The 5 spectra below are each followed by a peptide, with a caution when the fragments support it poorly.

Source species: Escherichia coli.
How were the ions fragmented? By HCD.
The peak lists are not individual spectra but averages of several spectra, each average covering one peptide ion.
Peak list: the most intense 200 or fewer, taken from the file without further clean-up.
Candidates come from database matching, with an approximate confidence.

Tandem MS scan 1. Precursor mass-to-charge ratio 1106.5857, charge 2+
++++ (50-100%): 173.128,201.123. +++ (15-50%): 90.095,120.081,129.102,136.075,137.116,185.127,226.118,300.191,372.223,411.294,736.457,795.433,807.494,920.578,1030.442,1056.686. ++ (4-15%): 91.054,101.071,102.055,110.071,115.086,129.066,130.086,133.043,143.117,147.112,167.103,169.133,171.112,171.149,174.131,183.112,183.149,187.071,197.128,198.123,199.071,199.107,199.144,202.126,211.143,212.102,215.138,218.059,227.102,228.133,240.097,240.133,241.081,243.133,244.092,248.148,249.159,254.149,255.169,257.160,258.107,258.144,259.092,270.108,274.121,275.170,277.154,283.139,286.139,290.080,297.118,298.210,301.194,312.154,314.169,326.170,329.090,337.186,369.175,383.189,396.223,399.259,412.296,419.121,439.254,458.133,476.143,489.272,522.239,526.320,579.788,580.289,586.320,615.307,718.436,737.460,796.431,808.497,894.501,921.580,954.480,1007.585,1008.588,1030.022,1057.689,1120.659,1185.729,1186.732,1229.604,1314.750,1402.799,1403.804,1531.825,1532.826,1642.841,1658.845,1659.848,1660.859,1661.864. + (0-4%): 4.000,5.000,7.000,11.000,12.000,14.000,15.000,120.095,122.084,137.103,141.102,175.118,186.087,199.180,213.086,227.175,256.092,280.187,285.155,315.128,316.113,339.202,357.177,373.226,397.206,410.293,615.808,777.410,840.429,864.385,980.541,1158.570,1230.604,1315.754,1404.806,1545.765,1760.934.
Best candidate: TVVVEGC[Carbamidomethyl]EEK[Carbamidomethyl]LAPLD[Carbamidomethyl]LIR[Carbamidomethyl], 30%; TVVVEGC[Carbamidomethyl]EE[Carbamidomethyl]KLAPLD[Carbamidomethyl]LIR[Carbamidomethyl], 5%; TVVVEGC[Carbamidomethyl]E[Carbamidomethyl]EKLAPLD[Carbamidomethyl]LIR[Carbamidomethyl], 5%; TVVVE[Carbamidomethyl]GC[Carbamidomethyl]EEKLAPLD[Carbamidomethyl]LIR[Carbamidomethyl], 5%
These differ only in where the modification sits.
Identified fragments, assuming the first:
ion	m/z
b2	201.123
b3	300.191
b4	399.259
y7-NH3	894.501
y8-NH3	1007.585
b2-H2O	183.112
a2	173.128
Imm-E	102.055
Imm-C(cam)	133.043
a2 isotope	174.131
b2 isotope	202.126
b3 isotope	301.194
y8-NH3 isotope	1008.588

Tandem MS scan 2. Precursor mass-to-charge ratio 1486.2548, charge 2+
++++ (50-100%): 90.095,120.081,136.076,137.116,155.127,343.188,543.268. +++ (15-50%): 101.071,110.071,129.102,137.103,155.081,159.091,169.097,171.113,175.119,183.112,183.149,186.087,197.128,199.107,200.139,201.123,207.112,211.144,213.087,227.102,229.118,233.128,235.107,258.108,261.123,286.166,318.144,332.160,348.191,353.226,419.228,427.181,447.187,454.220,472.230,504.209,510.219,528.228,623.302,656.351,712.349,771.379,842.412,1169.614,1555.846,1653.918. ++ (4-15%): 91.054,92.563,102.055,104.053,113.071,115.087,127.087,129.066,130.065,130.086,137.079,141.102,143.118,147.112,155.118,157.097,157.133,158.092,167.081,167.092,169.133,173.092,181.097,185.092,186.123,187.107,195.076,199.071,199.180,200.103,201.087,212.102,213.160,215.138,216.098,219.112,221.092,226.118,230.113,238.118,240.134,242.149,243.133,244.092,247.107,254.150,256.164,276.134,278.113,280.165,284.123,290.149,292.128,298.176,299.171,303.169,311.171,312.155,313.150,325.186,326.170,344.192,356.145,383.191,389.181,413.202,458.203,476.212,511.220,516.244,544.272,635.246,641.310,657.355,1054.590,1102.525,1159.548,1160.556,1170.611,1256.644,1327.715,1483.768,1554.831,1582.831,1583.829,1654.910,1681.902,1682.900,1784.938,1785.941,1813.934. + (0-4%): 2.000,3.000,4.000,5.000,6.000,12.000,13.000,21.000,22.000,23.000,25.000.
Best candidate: YAIALNLER[Label:13C(6)15N(4)]DSVGAVVMGPYADLAEGMK[Label:13C(6)15N(2)], 99%
PTMs: a heavy SILAC label on R9 and a heavy SILAC label on K28
Identified fragments:
ion	m/z
y1	155.127
y2	286.166
y3	343.188
y4	472.230
y5	543.268
y6	656.351
y7	771.379
y8	842.412
y10	1102.525
y11	1159.548
b2	235.107
b3	348.191
b4	419.228
b9	1054.590
b10	1169.614
b11	1256.644
b14	1483.768
b15	1582.831
b16	1681.902
y1-H2O	137.116
y4-H2O	454.220
a2	207.112
a15	1554.831
a16	1653.918
internal-AIA	256.164
internal-AEG	258.108
internal-ALN	299.171
internal-GPY	318.144
internal-PYA	332.160
internal-GPYA	389.181
internal-PYAD	447.187
Imm-E	102.055
Imm-M	104.053
Imm-Y	136.076
Imm-Y isotope	137.079
y3 isotope	344.192
y5 isotope	544.272
y6 isotope	657.355
y11 isotope	1160.556
b10 isotope	1170.611
a15 isotope	1555.846
b15 isotope	1583.829
a16 isotope	1654.910
b16 isotope	1682.900

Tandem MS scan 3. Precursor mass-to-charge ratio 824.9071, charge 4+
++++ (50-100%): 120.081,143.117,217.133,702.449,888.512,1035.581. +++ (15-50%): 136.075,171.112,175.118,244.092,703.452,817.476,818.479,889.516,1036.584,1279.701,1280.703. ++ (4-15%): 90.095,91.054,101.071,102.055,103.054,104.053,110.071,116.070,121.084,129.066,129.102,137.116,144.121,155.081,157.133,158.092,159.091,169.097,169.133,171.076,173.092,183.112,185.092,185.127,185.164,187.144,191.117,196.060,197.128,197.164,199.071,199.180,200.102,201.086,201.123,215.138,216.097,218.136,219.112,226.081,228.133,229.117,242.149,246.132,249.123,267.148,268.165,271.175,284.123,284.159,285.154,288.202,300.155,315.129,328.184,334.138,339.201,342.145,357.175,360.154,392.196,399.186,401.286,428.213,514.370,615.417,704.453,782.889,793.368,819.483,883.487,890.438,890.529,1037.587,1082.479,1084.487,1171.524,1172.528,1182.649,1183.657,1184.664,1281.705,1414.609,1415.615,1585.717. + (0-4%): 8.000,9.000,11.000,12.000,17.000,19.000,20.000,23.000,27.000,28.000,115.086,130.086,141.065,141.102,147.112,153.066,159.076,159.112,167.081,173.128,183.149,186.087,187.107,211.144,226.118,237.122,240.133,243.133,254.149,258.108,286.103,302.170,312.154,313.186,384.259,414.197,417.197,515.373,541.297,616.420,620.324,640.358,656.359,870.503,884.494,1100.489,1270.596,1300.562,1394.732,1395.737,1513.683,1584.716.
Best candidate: GINESDMVLM[Oxidation]PDAST[Acetyl]AVIDPFFADSTLIIR, 50%; GINESDM[Oxidation]VLMPDAST[Acetyl]AVIDPFFADSTLIIR, 45%
These differ only in where the modification sits.
Identified fragments, assuming the first:
ion	m/z
y1	175.118
y2	288.202
y3	401.286
y4	514.370
y5	615.417
y6	702.449
y7	817.476
y8	888.512
y9	1035.581
y10	1182.649
y11	1279.701
y11++	640.358
y12	1394.732
b2	171.112
b3	285.154
b4	414.197
y1-NH3	158.092
y2-NH3	271.175
y3-NH3	384.259
y8-H2O	870.503
b12-H2O	1300.562
a2	143.117
internal-AS-H2O	141.065
internal-AS	159.076
internal-TL-CO	187.144
internal-FA-CO	191.117
internal-TL-H2O	197.128
internal-ID-CO	201.123
internal-TL	215.138
internal-NE-CO	216.097
internal-FA	219.112
internal-NE-H2O	226.081
internal-IN	228.133
internal-ID	229.117
internal-NE	244.092
internal-PDA	284.123
internal-STL-H2O	284.159
internal-STL	302.170
internal-VID	328.184
internal-FAD	334.138
internal-INE	357.175
internal-DPF	360.154
internal-PFF	392.196
internal-DSTL	417.197
Imm-E	102.055
Imm-M	104.053
Imm-F	120.081
Imm-F isotope	121.084
a2 isotope	144.121
y4 isotope	515.373
y5 isotope	616.420
y6 isotope	703.452
y6 2nd isotope	704.453
y7 isotope	818.479
y7 2nd isotope	819.483
y8 isotope	889.516
y8 2nd isotope	890.529
y9 isotope	1036.584
y9 2nd isotope	1037.587
y10 isotope	1183.657
y10 2nd isotope	1184.664
y11 isotope	1280.703
y11 2nd isotope	1281.705
y12 isotope	1395.737

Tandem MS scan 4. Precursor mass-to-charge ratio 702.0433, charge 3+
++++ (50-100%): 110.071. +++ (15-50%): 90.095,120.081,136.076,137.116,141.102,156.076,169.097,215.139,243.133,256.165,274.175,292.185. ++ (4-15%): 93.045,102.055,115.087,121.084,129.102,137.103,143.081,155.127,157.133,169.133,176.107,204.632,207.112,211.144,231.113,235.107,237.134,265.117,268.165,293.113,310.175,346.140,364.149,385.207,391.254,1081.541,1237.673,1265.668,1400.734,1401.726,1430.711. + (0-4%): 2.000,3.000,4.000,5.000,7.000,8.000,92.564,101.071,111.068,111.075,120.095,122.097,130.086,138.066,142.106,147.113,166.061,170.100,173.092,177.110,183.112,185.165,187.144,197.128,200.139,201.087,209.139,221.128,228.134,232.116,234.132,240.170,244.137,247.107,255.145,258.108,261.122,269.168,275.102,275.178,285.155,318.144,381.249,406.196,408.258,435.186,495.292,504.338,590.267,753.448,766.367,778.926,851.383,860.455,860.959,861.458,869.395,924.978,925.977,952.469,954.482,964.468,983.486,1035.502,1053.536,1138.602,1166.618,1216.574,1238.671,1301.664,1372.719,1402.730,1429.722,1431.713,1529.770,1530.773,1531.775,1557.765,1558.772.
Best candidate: AAIEYAIANDR[Label:13C(6)15N(4)]DSVTLVHK[Label:13C(6)15N(2)], 99%
PTMs: a heavy SILAC label on R11 and a heavy SILAC label on K19
Identified fragments:
ion	m/z
y1	155.127
y2	292.185
y3	391.254
y4	504.338
y12	1372.719
y14++	778.926
y15++	860.455
y16++	924.978
b2	143.081
b3	256.165
b4	385.207
y1-H2O	137.116
y2-H2O	274.175
a2	115.087
internal-EYA-H2O	346.140
internal-EYA	364.149
internal-IEY	406.196
Imm-E	102.055
Imm-H	110.071
Imm-Y	136.076
Imm-H isotope	111.075
y2-H2O isotope	275.178
y15++ isotope	860.959
y15++ 2nd isotope	861.458

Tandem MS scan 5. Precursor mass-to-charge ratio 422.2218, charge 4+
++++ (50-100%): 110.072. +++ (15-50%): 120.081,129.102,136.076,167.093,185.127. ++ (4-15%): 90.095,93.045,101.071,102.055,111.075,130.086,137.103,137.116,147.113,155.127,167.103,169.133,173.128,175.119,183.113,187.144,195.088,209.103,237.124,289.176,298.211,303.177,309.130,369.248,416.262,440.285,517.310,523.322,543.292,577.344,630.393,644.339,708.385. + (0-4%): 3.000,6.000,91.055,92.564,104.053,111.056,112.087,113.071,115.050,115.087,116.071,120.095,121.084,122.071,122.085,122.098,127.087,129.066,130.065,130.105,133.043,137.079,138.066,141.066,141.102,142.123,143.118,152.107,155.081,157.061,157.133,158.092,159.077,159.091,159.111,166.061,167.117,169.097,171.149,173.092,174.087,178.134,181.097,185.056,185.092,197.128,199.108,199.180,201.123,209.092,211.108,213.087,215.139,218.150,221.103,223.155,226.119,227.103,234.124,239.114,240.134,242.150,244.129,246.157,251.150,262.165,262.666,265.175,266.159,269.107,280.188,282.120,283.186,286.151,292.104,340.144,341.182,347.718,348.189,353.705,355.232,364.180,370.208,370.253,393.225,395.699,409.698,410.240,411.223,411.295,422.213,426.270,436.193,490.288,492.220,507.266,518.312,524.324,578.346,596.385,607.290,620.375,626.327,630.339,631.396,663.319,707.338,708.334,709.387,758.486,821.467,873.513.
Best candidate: LNHSATHLM[Carbamidomethyl]HAALR[Carbamidomethyl], 20%; LNHSATH[Carbamidomethyl]LMHAALR[Carbamidomethyl], 15%; LNH[Carbamidomethyl]SATHLMHAALR[Carbamidomethyl], 15%; LNHSATHLMH[Carbamidomethyl]AALR[Carbamidomethyl], 5%
These differ only in where the modification sits.
Identified fragments, assuming the first:
ion	m/z
y3	416.262
b2-NH3	211.108
b6-NH3	607.290
Imm-M	104.053
Imm-H	110.072
Imm-H isotope	111.075